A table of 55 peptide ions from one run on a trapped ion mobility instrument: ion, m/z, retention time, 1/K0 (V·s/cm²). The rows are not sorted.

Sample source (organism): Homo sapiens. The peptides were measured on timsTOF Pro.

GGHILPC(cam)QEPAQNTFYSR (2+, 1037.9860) RT 45.1 min; 1/K0 = 1.157
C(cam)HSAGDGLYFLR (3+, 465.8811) RT 50.0 min; 1/K0 = 0.775
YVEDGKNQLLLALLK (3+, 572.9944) RT 76.7 min; 1/K0 = 0.851
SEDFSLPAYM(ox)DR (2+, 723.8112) RT 54.3 min; 1/K0 = 0.981
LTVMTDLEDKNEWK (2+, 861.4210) RT 56.4 min; 1/K0 = 1.099
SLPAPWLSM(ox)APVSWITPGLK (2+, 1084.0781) RT 102.3 min; 1/K0 = 1.217
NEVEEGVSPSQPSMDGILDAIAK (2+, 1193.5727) RT 84.8 min; 1/K0 = 1.257
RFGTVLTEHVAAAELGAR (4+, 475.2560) RT 51.3 min; 1/K0 = 0.790
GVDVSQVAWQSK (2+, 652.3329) RT 46.9 min; 1/K0 = 0.944
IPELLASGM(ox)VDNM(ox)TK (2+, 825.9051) RT 53.4 min; 1/K0 = 1.057
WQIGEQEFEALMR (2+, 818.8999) RT 84.6 min; 1/K0 = 1.041
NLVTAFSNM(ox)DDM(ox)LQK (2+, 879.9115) RT 57.6 min; 1/K0 = 1.087
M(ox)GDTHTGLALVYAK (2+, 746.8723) RT 42.5 min; 1/K0 = 1.040
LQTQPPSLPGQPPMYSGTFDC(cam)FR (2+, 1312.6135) RT 78.3 min; 1/K0 = 1.326
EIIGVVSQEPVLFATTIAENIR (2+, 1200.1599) RT 105.9 min; 1/K0 = 1.299
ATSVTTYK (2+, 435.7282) RT 15.7 min; 1/K0 = 0.774
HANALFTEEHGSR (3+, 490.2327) RT 19.8 min; 1/K0 = 0.821
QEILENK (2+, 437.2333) RT 19.6 min; 1/K0 = 0.790
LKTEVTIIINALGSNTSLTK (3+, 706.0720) RT 81.0 min; 1/K0 = 0.902
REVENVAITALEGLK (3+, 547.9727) RT 65.6 min; 1/K0 = 0.840
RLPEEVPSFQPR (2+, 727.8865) RT 46.9 min; 1/K0 = 0.999
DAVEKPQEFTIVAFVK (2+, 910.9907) RT 74.2 min; 1/K0 = 1.137
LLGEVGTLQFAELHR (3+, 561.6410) RT 68.8 min; 1/K0 = 0.838
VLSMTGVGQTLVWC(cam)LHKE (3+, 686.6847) RT 77.5 min; 1/K0 = 0.950
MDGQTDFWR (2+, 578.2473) RT 48.1 min; 1/K0 = 0.878
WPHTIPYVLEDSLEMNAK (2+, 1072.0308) RT 80.2 min; 1/K0 = 1.213
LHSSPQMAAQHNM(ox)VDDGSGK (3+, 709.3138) RT 20.3 min; 1/K0 = 0.867
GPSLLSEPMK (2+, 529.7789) RT 45.2 min; 1/K0 = 0.883
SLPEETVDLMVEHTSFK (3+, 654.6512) RT 74.6 min; 1/K0 = 0.917
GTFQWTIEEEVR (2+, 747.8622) RT 66.8 min; 1/K0 = 1.040
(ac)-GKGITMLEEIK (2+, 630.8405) RT 46.8 min; 1/K0 = 0.935
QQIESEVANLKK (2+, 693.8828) RT 33.8 min; 1/K0 = 0.975
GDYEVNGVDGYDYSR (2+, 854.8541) RT 46.6 min; 1/K0 = 1.040
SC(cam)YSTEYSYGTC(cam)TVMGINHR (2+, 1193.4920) RT 50.7 min; 1/K0 = 1.262
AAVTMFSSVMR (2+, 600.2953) RT 60.5 min; 1/K0 = 0.896
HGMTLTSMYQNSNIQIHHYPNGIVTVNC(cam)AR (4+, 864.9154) RT 60.3 min; 1/K0 = 1.029
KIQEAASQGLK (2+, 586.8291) RT 17.8 min; 1/K0 = 0.886
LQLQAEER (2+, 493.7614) RT 28.2 min; 1/K0 = 0.845
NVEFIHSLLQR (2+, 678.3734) RT 60.9 min; 1/K0 = 1.001
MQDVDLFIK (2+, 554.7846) RT 62.4 min; 1/K0 = 0.877
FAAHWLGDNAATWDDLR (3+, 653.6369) RT 71.2 min; 1/K0 = 0.848
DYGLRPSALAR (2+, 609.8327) RT 40.8 min; 1/K0 = 0.933
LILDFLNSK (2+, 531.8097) RT 77.9 min; 1/K0 = 0.867
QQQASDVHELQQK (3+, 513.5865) RT 19.1 min; 1/K0 = 0.812
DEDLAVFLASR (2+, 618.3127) RT 74.0 min; 1/K0 = 0.953
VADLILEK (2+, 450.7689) RT 45.4 min; 1/K0 = 0.814
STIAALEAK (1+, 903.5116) RT 32.8 min; 1/K0 = 1.199
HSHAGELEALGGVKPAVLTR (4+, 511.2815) RT 46.0 min; 1/K0 = 0.885
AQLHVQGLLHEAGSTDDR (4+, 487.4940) RT 42.2 min; 1/K0 = 0.825
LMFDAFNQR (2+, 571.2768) RT 60.7 min; 1/K0 = 0.900
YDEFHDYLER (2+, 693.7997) RT 46.3 min; 1/K0 = 0.980
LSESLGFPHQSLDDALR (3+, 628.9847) RT 63.4 min; 1/K0 = 0.845
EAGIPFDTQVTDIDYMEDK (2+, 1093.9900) RT 80.2 min; 1/K0 = 1.232
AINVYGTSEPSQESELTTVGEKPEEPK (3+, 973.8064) RT 52.8 min; 1/K0 = 1.190
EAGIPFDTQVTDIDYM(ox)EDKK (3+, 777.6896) RT 64.4 min; 1/K0 = 0.990